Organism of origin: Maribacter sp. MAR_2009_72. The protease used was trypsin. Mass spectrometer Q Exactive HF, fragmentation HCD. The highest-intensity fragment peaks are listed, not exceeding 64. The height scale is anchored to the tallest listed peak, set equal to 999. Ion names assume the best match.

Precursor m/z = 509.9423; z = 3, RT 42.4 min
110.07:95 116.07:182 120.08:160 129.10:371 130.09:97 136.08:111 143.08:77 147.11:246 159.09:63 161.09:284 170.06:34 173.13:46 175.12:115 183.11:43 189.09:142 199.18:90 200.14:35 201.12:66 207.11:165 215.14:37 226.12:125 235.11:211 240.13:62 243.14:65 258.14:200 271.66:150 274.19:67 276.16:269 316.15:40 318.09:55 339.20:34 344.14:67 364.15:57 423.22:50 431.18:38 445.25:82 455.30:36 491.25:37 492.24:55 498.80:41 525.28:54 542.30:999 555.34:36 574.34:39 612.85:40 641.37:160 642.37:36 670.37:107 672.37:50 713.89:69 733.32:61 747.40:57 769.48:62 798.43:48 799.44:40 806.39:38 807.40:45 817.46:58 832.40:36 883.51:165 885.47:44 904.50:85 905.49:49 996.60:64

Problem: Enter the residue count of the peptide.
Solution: It contains 14 residues.

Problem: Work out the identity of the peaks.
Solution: 175.12 (y1 +R); 445.25 (y4 +GVN); 542.30 (y5 +P); 271.66 (y5++); 641.37 (y6 +V); 883.51 (y8 +NK); 996.60 (y9 +I); 498.80 (y9++); 555.34 (y10++ +I); 612.85 (y11++ +D); 670.37 (y12++ +N[Deamidated]); 713.89 (y13++ +S); 189.09 (b2 +TS); 525.28 (y5-NH3); 161.09 (a2); 318.09 (internal SN[Deamidated]D); 344.14 (internal N[Deamidated]DI); 431.18 (internal SN[Deamidated]DI); 455.30 (internal INKV)

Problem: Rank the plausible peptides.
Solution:
- TSN[Deamidated]DIINKVPGVNR: 98%

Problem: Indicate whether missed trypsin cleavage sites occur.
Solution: 1, located after K8.

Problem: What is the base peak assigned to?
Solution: m/z: 542.30 | Ion: y5 | Description: the last 5 residues (PGVNR), charge 1+

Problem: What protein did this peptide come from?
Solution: GMP synthase [glutamine-hydrolyzing] (guaA, A0ABY0U3A4, Maribacter dokdonensis), residues 481 to 494; number of other genes with the same peptide: 1.

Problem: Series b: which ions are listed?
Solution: b2.